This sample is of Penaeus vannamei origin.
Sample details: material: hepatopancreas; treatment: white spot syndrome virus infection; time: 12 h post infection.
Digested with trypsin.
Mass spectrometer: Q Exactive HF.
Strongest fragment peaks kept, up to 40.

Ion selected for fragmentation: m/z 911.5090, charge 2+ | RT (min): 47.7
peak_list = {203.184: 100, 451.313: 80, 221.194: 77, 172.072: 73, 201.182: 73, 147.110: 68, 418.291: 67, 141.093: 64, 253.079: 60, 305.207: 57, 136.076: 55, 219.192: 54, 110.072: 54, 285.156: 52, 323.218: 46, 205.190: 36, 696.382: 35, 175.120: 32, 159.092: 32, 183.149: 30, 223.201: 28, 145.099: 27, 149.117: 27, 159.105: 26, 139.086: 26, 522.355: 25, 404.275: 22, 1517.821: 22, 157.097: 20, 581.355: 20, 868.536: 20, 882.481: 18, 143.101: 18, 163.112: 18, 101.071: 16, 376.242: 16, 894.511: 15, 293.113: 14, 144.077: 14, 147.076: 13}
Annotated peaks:
451.313 y1 +K[+304.2054]
522.355 y2 +A
418.291 b1 +[+304.2054]-L
581.355 b2 +Y
696.382 b3 +D
882.481 b5 +SV
136.076 imm Y
Likeliest peptide: [+304.2054]-LYDSVFEAAAK[+304.2054] [secure, 99%]
Modifications: an iTRAQ 8-plex tag on the N-terminus and an iTRAQ 8-plex tag on K11
Error: -5.4 ppm
Share of listed intensity explained: 19%
Bonds covered: 6 of 10
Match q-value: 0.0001
Protein match: glutamate carboxypeptidase II (C7M84_003149, A0A423TNU3)
Measured neutral mass: 1821.003 Da